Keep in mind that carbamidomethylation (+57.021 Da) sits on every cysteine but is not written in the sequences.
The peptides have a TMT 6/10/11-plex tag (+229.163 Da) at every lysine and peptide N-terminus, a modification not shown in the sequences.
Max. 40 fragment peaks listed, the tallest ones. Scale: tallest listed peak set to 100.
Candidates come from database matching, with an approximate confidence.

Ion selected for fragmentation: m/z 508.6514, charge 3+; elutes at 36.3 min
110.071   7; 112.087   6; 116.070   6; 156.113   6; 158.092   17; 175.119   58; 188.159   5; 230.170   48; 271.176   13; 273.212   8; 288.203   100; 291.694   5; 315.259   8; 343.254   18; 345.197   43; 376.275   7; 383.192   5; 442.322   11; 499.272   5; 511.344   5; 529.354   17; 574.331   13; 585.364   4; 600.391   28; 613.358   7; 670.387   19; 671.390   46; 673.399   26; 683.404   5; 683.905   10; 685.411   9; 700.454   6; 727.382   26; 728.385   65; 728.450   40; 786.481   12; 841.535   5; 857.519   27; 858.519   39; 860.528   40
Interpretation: DKEAFVK, probability 90%
Modified residues: only the fixed ones
Formula: C62[13C]12H121N12[15N]3O18
Precursor mass error: -0.3 ppm
Share of listed intensity explained: 12%
Backbone bonds with an ion: 2 of 6
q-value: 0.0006
Order not shown by the fragments: K2-V6
Assignments: cleaved tag 230.17, b1 345.20, y1 376.28
Looks chimeric with: LVSAQIR, 2+, precursor 508.33. Ions: y1 175.12, y2 288.20, b2 442.32, b3 529.35, y5 574.33, b4 600.39, y6 673.40, b5 728.45, b6 841.54

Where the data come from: The sample was prepared from Mus musculus. Sample details: strain: C57BL/6N; sex: male and female mixed in TMT set. Cleavage enzyme: trypsin. The fragmentation method was HCD, and the measurements were made on Orbitrap Exploris 240.